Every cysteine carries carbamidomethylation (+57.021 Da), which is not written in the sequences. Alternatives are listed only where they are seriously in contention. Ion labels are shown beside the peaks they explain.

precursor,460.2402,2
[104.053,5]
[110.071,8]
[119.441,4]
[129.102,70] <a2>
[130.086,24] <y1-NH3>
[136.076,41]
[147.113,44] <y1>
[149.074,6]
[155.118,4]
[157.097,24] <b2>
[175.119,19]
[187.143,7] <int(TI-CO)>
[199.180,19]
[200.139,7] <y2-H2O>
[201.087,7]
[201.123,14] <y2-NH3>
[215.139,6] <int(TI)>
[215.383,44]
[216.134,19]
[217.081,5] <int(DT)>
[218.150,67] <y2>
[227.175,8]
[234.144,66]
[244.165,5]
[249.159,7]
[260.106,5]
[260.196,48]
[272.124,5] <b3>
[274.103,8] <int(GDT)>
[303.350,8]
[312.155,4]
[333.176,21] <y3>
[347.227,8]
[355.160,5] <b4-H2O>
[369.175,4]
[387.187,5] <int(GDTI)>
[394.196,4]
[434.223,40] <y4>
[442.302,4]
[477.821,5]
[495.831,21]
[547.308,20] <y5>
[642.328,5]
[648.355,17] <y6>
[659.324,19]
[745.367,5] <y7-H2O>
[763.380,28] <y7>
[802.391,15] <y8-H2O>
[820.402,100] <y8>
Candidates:
1) VGDTITDAK, very strong
Error: +0.0 ppm | Intensity explained: 57% | Protein: Elongation factor 4 (lepA, B9L5T6) | Position in protein: 268-276 | Observed mass: 918.466 Da | Order not shown by the fragments: none

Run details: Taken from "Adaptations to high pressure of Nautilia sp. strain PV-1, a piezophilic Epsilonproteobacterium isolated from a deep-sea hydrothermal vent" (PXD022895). Sampled organism(s): Nautilia sp. PV-1. Sample details: strain: PV-1; material: cells; genome: NZ_CP026530. Digestion protease: trypsin. For these measurements the instrument was Q Exactive HF.